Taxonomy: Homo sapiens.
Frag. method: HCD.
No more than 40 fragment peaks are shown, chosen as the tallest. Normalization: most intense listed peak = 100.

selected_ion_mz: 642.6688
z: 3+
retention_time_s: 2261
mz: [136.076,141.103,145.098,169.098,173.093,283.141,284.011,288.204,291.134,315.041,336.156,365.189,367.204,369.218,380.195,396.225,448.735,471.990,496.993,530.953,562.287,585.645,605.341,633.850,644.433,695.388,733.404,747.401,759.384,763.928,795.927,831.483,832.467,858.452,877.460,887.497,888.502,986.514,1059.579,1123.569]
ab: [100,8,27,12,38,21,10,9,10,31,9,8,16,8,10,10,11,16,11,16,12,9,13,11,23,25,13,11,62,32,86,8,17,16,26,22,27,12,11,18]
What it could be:
#1 TAYPASIVHQVPVSM(ox)GPR 0.90
Modifications: oxidation on M15 | Formula: C85H136N24O25S | Mass error: +0.9 ppm | Bond coverage: 7 of 17 | Taxon: Homo sapiens | Observed mass: 1924.985 Da
Interpreted peaks:
136.076,imm Y
141.103,int(PA-28)
145.098,a2
169.098,int(PA)
173.093,b2
336.156,b3
380.195,y7(2+)
530.953,y15(3+)
562.287,y10(2+)
605.341,int(PASIVH)
695.388,y7-64
747.401,y14(2+)
759.384,y7
763.928,y15-64(2+)
795.927,y15(2+)
858.452,y8
877.460,y16(2+)
986.514,y9
1059.579,y10-64
1123.569,y10